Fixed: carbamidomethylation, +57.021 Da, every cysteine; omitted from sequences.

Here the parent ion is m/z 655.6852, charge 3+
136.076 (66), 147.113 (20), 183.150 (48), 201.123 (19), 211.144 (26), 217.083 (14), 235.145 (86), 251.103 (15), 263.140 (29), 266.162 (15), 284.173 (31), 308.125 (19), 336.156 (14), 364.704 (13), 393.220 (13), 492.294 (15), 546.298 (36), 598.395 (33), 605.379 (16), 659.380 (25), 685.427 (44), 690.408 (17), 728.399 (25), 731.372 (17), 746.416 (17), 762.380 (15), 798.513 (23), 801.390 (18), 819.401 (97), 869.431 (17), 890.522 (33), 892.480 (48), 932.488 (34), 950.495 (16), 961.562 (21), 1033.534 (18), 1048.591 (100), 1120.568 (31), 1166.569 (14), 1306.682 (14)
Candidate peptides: {"PLTYAISVSTLGTDYVHK": "confident"}
Calculated mass: 1964.0255 Da
Mass error: +4.2 ppm
Bond coverage: 11 of 17
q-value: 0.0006
Protein match: Glutaminase liver isoform, mitochondrial (Gls2, Q571F8)
Residues: 223-240
Measured neutral mass: 1964.034 Da
Stretches of unproven order: P1-L2, T3-A5, T13-V16
Fragment ions:
136.076 66 imm. Y
147.113 20 y1
183.150 48 a2
201.123 19 int IS
211.144 26 b2
217.083 14 int TD
235.145 86 int YV-CO
251.103 15 unknown
263.140 29 int YV
266.162 15 y2-H2O
284.173 31 y2
308.125 19 unknown
336.156 14 int TYA
364.704 13 unknown
393.220 13 unknown
492.294 15 unknown
546.298 36 b5
598.395 33 unknown
605.379 16 unknown
659.380 25 b6
685.427 44 unknown
690.408 17 unknown
728.399 25 b7-H2O
731.372 17 unknown
746.416 17 b7
762.380 15 y6
798.513 23 unknown
801.390 18 y7-H2O
819.401 97 y7
869.431 17 unknown
890.522 33 unknown
892.480 48 unknown
932.488 34 y8
950.495 16 unknown
961.562 21 unknown
1033.534 18 y9
1048.591 100 unknown
1120.568 31 y10
1166.569 14 unknown
1306.682 14 unknown

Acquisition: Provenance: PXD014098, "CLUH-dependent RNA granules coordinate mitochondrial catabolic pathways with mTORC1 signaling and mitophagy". The sample analysed here came from Mus musculus. Sample details: material: primary hepatocytes; genotype: liver-specific Cluh knockout. The protein sample was treated with trypsin for digestion. Precursors were fragmented using HCD; instrument: Q Exactive.